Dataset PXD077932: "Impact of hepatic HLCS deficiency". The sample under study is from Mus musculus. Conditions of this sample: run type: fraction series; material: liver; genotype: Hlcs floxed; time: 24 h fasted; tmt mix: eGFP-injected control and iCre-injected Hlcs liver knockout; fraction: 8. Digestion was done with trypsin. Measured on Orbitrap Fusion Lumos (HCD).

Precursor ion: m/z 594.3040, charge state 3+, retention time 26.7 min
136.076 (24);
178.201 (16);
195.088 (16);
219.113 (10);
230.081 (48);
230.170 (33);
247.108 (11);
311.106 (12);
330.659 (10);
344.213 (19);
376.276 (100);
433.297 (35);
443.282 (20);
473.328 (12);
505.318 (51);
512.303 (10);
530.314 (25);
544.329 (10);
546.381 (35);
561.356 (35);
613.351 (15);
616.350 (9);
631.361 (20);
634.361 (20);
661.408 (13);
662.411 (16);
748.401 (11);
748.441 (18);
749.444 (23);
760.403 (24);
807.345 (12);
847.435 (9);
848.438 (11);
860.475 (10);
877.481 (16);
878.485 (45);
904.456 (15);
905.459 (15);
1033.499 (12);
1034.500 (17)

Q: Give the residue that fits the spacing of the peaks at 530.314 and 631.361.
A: Taking the difference yields 101.047, in agreement with threonine (T), residue mass 101.048.

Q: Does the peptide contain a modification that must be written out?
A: Yes, this peptide has a TMT 6/10/11-plex tag on the N-terminus and a TMT 6/10/11-plex tag on K12.

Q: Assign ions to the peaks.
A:
230.170,tag ion
344.213,b_1
376.276,y_1
443.282,b_2
505.318,y_2
512.303,b_3-H2O
530.314,b_3
613.351,b_4-H2O
616.350,y_3-H2O
631.361,b_4
634.361,y_3
748.401,y_4
760.403,b_5
847.435,b_6
904.456,b_7
905.459,b_7 iso1
1033.499,b_8

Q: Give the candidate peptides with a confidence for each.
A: (tmt)-NVSTESGENEEK(tmt)
Assignment confidence: firm

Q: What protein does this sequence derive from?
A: C-Jun-amino-terminal kinase-interacting protein 4 (Spag9, Q58A65), residues 327 to 338.

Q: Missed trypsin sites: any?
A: Missed cleavages: none.

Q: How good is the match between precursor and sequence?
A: The expected m/z is 594.3037, making the error +0.5 ppm.

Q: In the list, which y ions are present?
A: y1, y2, y3 and y4.